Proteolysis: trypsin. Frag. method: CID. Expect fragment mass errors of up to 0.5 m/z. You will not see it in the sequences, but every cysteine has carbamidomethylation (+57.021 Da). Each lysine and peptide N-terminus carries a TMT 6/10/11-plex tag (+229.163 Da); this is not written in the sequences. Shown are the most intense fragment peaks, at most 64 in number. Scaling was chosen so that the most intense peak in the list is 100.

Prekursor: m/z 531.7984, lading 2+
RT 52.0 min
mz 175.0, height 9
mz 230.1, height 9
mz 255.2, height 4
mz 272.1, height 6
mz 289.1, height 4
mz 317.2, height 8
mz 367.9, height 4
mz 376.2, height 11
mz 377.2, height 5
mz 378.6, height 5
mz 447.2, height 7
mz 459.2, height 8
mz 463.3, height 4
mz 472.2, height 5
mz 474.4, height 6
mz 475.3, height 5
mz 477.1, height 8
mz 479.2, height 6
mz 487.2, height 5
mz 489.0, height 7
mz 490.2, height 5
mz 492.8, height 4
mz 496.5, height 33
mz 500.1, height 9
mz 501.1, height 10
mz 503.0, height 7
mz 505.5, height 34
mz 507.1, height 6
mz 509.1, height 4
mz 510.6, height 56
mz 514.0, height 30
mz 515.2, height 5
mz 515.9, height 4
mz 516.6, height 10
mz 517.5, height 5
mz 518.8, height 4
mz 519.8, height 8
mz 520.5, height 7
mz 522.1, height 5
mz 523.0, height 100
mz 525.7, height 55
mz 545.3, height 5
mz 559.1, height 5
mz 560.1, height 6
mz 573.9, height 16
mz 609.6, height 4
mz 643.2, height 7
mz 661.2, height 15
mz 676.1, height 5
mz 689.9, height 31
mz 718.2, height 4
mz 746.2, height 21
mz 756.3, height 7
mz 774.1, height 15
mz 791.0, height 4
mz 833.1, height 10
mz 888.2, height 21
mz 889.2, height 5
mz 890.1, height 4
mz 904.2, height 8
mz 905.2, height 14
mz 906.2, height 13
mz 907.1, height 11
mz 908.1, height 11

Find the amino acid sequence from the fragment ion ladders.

The precursor sits at m/z 531.7984 with charge 2+, so the neutral mass is 1061.582 Da.

With water plus a proton (19.018) as the starting point, the y ladder from the C-terminus reads:
y1 175.0: +156.0 = R
y 489.0: +314.0 = a gap consistent with Q + W
y 560.1: +71.1 = A
y 746.2: +186.1 = W
Delta mass, final y ion to intact peptide (MH+): 316.4 = S with the terminal +229.16

b ions: N-terminus first, starting mass one proton (1.007):
b2 503.0: +502.0 = a gap consistent with C(+57.02) + L/I, or S + W, after taking off the terminal +229.16
b3 573.9: +70.9 = A
b4 661.2: +87.3 = S
b5 774.1: +112.9 = L/I
b6 888.2: +114.1 = N
Whole peptide (MH+, less water) minus the last b ion: 156.4 = R

Matched peptide: SWASINR. Calculated mass: 1061.582 Da. Note that the steps do not separate L from I.

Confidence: fairly confident
Interpreted peaks:
175.0 y1
489.0 y4
503.0 b2
523.0 p-H2O²⁺
560.1 y5
573.9 b3
643.2 b4-H2O
661.2 b4
746.2 y6
756.3 b5-H2O
774.1 b5
888.2 b6
889.2 b6+i